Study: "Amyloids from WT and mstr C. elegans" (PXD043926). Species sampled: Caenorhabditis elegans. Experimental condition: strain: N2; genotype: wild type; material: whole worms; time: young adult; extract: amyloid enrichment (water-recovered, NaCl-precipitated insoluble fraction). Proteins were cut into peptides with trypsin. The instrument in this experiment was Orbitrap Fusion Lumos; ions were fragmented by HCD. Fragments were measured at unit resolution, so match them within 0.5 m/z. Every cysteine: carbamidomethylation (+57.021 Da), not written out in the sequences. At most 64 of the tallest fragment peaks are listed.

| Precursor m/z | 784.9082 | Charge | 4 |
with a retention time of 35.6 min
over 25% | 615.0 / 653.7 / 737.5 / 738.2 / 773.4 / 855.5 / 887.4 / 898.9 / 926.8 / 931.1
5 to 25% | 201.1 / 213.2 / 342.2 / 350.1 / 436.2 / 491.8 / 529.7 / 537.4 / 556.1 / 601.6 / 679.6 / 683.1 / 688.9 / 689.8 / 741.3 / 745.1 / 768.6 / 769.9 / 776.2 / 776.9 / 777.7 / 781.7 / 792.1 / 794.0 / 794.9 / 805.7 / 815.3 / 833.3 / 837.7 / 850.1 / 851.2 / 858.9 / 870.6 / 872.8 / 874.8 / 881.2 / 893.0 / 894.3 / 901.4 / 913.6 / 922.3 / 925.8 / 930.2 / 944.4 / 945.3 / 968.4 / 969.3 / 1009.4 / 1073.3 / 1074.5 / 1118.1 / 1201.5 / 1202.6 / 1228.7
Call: SFNRYFEEQYGELPAPSLPLRSPPLTK, probability 90%
Modified residues: none | Elemental formula: C145H218N36O42 | Monoisotopic mass: 3135.6029 Da | Mass error: +0.2 ppm | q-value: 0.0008 | Source protein: NADH dehydrogenase [ubiquinone] 1 alpha subcomplex subunit 9, mitochondrial (nduf-9, Q9N3H3) | Organism: Caenorhabditis elegans | Precursor neutral mass: 3135.604 Da | Residues the ladder does not order: S1-F6, P16-K27
Peak annotations: 653.7 = y12++, 737.5 = y14++, 794.0 = y15++, 529.7 = y15+++, 858.9 = y16++, 887.4 = y17++, 815.3 = b6+, 944.4 = b7+, 1073.3 = b8+, 1201.5 = b9+, 601.6 = b9++, 776.2 = b12++, 881.2 = b14++, 537.4 = b8++ or y5-H2O+, 683.1 = b10++ or y19-H2O+++, 688.9 = y13++ or y19+++, 968.4 = y25+++ or y18++, 1202.6 = b9+ M+1